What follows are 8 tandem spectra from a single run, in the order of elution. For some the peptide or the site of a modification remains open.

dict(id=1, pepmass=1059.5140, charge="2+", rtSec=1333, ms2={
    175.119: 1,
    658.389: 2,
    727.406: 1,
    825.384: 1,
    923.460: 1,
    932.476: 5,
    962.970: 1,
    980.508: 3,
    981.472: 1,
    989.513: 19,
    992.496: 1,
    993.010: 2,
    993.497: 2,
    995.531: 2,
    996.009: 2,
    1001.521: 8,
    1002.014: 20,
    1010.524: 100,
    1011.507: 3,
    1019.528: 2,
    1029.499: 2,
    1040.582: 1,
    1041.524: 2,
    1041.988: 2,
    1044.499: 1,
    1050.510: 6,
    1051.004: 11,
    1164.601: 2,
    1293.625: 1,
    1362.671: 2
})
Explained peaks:
175.12: y1 +R
658.39: y6
825.38: y7 +S[+79.9663]
1164.60: b11
1293.63: b12 +E
727.41: y7-H3PO4
1362.67: b13-H3PO4
923.46: b18-H3PO4++
1010.52: precursor-H3PO4++
1050.51: precursor-H2O++
1051.00: precursor-NH3++
Likeliest peptide: HSAVQRQGSGRES[+79.9663]PSLVSR
Confidence: 60%
Neutral mass: 2117.013 Da

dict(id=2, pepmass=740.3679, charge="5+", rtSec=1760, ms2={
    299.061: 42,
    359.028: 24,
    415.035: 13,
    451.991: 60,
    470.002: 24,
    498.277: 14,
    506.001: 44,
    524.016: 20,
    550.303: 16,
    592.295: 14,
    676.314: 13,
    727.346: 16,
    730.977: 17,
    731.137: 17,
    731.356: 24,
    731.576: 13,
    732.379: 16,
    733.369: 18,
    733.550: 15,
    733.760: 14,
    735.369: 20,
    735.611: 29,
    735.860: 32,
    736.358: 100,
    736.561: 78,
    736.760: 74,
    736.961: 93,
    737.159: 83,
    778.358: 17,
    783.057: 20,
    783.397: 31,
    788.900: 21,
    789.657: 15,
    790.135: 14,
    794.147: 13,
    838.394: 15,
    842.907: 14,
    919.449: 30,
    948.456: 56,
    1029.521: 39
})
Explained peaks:
1029.52: y10
498.28: y14+++
550.30: y16+++ +GV
948.46: b18++
676.31: b13-H2O++
736.76: precursor-H2O^5
736.96: precursor-NH3^5
737.16: precursor-NH3^5 13C
Likeliest peptide: EDGNKPGKEDGNKPGKEDGN[-17.0265]GVHVVKPGDTVNDIAK
Confidence: 15%
Close rivals: EDGN[-17.0265]KPGKEDGNKPGKEDGNGVHVVKPGDTVNDIAK - 10%; EDGNKPGKEDGN[-17.0265]KPGKEDGNGVHVVKPGDTVNDIAK - 10%
Neutral mass: 3696.803 Da

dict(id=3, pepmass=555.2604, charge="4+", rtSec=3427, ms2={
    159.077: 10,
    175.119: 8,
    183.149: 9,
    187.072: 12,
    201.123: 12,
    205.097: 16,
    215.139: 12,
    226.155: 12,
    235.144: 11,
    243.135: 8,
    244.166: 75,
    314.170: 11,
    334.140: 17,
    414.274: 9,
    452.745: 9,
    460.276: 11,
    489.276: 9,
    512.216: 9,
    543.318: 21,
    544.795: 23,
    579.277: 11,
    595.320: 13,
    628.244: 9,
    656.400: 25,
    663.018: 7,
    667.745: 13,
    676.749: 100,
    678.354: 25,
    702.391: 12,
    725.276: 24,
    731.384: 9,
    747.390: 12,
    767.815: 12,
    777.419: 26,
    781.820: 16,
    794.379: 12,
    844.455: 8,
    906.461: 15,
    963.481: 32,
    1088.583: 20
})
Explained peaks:
244.17: y2 +PK
414.27: y4 +AV
543.32: y5 +E
656.40: y6 +L
676.75: b14++
725.28: b15++ +P
781.82: b16++ +L
226.16: y2-H2O
667.75: b14-H2O++
314.17: int(LEA)
Likeliest peptide: SGEAKEGEEAGPGDPLLEAVPK plus a calcium ion in place of two protons (+37.947 Da), site not determined
Confidence: 40%
Neutral mass: 2217.012 Da

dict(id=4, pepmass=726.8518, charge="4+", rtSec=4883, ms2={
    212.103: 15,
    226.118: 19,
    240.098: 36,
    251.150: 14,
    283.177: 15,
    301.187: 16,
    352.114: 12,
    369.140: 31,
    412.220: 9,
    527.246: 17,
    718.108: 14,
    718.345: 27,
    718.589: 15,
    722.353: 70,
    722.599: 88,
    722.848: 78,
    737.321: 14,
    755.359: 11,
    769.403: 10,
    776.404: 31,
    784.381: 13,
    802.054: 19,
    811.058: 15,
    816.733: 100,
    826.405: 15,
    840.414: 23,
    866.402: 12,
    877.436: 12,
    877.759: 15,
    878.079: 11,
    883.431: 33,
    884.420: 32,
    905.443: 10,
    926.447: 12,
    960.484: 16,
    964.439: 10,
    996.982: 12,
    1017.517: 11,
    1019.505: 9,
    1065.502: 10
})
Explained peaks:
776.40: y6
960.48: y8 +PS
1017.52: y9 +G
240.10: b2-NH3
369.14: b3-NH3
737.32: b7-H2O
722.35: precursor-H2O++++
722.60: precursor-NH3++++
412.22: int(PSNL)
722.85: precursor-NH3++++ 13C
Likeliest peptide: QQEAPSNLSVNELLTPQGPSPFTQQR with a potassium ion in place of a proton (+37.956 Da) (unlocalised)
Confidence: 40%
Neutral mass: 2903.378 Da

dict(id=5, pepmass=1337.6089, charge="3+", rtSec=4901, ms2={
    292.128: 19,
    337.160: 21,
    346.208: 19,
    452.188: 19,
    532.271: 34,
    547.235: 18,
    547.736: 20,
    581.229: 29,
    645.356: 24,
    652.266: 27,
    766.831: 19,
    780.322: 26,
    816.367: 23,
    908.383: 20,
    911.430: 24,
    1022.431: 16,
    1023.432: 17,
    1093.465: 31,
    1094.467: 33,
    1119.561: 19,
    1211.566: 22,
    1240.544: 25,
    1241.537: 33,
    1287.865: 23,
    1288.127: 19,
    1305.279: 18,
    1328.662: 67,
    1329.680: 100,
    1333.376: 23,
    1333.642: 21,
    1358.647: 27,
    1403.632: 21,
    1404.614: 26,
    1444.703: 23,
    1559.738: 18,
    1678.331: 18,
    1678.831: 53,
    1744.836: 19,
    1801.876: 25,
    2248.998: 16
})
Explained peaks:
911.43: y9
1211.57: y12 +TAQ
1358.65: y13 +F
1241.54: y23-H2O++
Likeliest peptide: IRSTSTPNVHMVSTTAPMDSS[+79.9663]LMQFTAQSFSTDAAGR
Confidence: 10%
Close rivals: IRSTSTPNVHMVS[+79.9663]TTAPMDSSLMQFTAQSFSTDAAGR - 10%; IRSTST[+79.9663]PNVHMVSTTAPMDSSLMQFTAQSFSTDAAGR - 10%; IRSTSTPNVHMVSTTAPMDS[+79.9663]SLMQFTAQSFSTDAAGR - 10%
Neutral mass: 4009.805 Da

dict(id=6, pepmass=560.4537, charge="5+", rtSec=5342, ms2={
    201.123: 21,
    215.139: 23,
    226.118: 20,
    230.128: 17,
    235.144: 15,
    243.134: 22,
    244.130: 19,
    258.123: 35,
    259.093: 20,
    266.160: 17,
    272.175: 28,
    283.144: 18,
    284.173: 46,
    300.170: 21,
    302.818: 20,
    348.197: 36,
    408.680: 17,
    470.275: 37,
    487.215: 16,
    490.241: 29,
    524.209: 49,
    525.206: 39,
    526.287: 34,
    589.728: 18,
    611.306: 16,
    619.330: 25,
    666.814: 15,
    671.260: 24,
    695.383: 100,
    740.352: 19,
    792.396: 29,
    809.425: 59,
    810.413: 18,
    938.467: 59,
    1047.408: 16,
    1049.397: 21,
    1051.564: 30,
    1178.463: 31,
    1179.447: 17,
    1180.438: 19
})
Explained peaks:
284.17: y2 +HK
470.28: y4 +SV
695.38: y6 +PQ
348.20: y6++
809.43: y7 +N
938.47: y8 +E
1051.56: y9 +L
526.29: y9++
619.33: y10++ +W
244.13: b3 +SGV
1049.40: b10
1180.44: b11 +M
266.16: y2-H2O
792.40: y7-NH3
226.12: b3-H2O
487.22: b6-H2O
215.14: int(LE-CO)
230.13: int(AW-CO)
243.13: int(LE)
258.12: int(AW)
272.18: int(WL-CO)
300.17: int(WL)
Likeliest peptide: SGVSSSYVEEMYFAWLENPQSVHK with an aluminium ion in place of three protons (+23.958 Da) (unlocalised)
Confidence: 40%
Neutral mass: 2797.232 Da

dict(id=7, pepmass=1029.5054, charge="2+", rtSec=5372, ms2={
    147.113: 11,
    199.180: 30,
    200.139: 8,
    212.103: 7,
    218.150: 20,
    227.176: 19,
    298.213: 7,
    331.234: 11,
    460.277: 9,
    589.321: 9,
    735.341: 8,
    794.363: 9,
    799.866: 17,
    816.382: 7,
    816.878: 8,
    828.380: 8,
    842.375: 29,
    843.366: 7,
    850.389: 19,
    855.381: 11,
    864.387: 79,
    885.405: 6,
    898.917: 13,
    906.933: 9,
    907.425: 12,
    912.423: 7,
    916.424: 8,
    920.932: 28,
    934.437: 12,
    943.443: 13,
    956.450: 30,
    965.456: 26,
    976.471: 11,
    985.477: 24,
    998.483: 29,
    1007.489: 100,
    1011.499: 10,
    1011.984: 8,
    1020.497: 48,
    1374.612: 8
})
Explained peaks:
147.11: y1 +K
218.15: y2 +A
331.23: y3 +I
460.28: y4 +E
589.32: y5 +E
1374.61: y11
816.38: y14++ +GTV
916.42: y16++ +AE
227.18: b2 +LI
298.21: b3 +A
200.14: y2-H2O
907.43: y16-H2O++
199.18: a2
1020.50: precursor-H2O++
816.88: y14++ 13C
Likeliest peptide: LIAEGTVTLQEFEEEIAK with a potassium ion in place of a proton (+37.956 Da); the site is not settled
Confidence: 90%
Protein: 2-oxoglutarate dehydrogenase-like, mitochondrial (Ogdhl, E9Q7L0); Neutral mass: 2056.996 Da

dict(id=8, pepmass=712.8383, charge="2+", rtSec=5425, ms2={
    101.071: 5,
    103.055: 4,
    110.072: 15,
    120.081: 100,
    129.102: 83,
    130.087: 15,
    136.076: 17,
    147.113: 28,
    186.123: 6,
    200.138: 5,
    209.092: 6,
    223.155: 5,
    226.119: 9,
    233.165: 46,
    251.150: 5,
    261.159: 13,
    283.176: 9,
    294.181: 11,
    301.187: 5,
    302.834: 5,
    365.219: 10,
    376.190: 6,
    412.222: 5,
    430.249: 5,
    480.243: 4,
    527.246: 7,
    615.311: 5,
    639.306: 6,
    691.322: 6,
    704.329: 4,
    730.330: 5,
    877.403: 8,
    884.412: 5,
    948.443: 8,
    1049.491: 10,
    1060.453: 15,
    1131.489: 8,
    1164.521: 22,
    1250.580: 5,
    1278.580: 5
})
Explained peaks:
147.11: y1 +K
294.18: y2 +F
365.22: y3 +A
480.24: y4 +D
730.33: y6 +D[+21.9819]L
877.40: y7 +F
948.44: y8 +A
1049.49: y9 +T
1164.52: y10 +D
639.31: y11++ +L
261.16: b2 +FL
376.19: b3 +D
1060.45: b9
1131.49: b10 +A
1278.58: b11 +F
129.10: y1-H2O
130.09: y1-NH3
233.17: a2
704.33: precursor-NH3++
120.08: imm(F)
Likeliest peptide: FLDTAFDLDAFK with a sodium ion in place of a proton (+21.982 Da) (unlocalised)
Confidence: 90%
Protein: 2-oxoglutarate dehydrogenase complex component E1 (Ogdh, Q60597); Neutral mass: 1423.662 Da

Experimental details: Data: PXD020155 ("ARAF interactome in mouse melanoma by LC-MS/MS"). The origin of the sample is Mus musculus. Recorded for this sample: strain: NRAS-mutated mouse melanoma cells; material: cultured melanoma cells; medium: HAM F-12 with 10% fetal bovine serum; extract: anti-ARAF immunoprecipitation, on-bead tryptic digest. Proteins were cut into peptides with trypsin. Data were collected with HCD fragmentation on Q Exactive HF-X.